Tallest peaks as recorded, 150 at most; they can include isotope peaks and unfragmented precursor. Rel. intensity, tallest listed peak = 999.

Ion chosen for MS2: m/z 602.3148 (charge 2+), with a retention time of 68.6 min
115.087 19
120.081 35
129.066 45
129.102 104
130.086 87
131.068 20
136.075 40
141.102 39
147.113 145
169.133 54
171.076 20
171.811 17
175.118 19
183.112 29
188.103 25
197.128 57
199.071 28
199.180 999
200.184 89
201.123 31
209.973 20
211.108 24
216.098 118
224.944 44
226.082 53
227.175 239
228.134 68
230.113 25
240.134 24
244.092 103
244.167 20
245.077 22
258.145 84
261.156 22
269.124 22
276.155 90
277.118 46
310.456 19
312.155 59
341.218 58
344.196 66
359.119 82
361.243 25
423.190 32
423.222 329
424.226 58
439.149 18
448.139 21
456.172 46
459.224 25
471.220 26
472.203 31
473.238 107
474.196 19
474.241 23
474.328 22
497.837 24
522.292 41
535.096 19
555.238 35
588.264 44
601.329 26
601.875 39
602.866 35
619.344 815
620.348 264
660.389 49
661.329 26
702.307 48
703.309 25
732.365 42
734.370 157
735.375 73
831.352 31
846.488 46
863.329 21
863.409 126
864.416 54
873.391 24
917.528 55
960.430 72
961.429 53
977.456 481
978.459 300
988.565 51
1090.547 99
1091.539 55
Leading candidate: LLNEDPVFEK
Conf.: 0.50
Not ruled out: ILNEDPVFEK, probability 0.50
I/L variants: identical fragment masses.
Precursor neutral mass: 1202.615 Da
Explained peaks for the first candidate: 199.180 [a2]; 619.344 [y5]; 977.456 [y8]; 423.222 [y3]; 978.459 [y8 isotope]; 620.348 [y5 isotope]; 227.175 [b2]; 734.370 [y6]; 147.113 [y1]; 863.409 [y7]; 216.098 [int NE-CO]; 473.238 [int PVFE]; 129.102 [y1-H2O]; 244.092 [int NE]; 1090.547 [y9]; 276.155 [y2]; 200.184 [a2 isotope]; 130.086 [y1-NH3]; 258.145 [y2-H2O]; 359.119 [int NED]; 735.375 [y6 isotope]; 960.430 [y8-NH3]; 228.134 [int LN]; 344.196 [int PVF]; 312.155 [int DPV]; 424.226 [y3 isotope]; 341.218 [b3]; 197.128 [int PV]; 169.133 [int PV-CO]; 864.416 [y7 isotope]; 961.429 [y8-NH3 isotope]; 226.082 [int NE-H2O]; 456.172 [int NEDP]; 277.118 [int FE]; 522.292 [y4]; 120.081 [immonium F]; 472.203 [int LNED]; 459.224 [int DPVF]; 474.241 [int PVFE isotope]; 245.077 [int ED]

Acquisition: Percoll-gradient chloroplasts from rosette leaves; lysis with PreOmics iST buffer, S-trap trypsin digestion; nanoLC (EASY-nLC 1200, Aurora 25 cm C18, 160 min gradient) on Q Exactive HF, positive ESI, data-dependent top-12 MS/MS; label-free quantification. Sample conditions: organism: Arabidopsis thaliana; strain: Col-0; material: purified chloroplasts from rosette leaves; time: about 9 weeks after sowing; medium: potting mix, short day (10 h light); extract: PreOmics iST lysis, S-trap tryptic digest. Protein digestion was performed with trypsin. MS2 spectra: HCD, acquired on Q Exactive HF.